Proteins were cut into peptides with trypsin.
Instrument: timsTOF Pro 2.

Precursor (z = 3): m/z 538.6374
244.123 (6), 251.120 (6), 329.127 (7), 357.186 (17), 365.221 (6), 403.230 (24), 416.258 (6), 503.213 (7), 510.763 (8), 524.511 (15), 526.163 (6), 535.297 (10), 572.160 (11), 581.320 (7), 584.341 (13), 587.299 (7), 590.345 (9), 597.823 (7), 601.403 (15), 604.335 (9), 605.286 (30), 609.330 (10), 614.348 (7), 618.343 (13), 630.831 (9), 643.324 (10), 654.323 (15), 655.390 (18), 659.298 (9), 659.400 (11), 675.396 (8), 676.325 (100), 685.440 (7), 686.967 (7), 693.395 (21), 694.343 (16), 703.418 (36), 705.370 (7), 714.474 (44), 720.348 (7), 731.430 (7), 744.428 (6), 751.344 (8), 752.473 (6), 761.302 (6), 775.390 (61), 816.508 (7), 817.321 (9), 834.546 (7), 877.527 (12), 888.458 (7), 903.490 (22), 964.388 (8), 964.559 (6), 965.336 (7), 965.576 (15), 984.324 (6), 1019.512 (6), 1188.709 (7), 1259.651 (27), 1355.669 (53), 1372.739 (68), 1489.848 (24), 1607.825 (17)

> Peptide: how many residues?
Residues: 15.

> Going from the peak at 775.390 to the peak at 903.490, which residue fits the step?
The separation is 128.100, consistent with lysine (K) at residue mass 128.095.

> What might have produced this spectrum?
QLLAGLDKVASDLDR
Conf.: 0.99
Alternative assignments: none in contention

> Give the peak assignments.
251.120 y4-NH3²⁺, 403.230 y3, 597.823 b12-NH3²⁺, 605.286 y5, 659.298 y6-NH3, 676.325 y6, 693.395 b7-H2O, 775.390 y7, 903.490 y8, 1259.651 y12, 1372.739 y13

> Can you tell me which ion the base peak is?
The identity of the m/z 676.325 peak is y6: the last 6 residues (ASDLDR), charge 1+.

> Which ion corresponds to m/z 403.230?
m/z 403.230 represents y3, namely the last 3 residues (LDR), charge 1+.

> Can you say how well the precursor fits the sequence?
By calculation the m/z is 538.6334, which means an error of +7.4 ppm.

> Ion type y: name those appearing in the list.
y3, y5, y6, y7, y8, y12 and y13.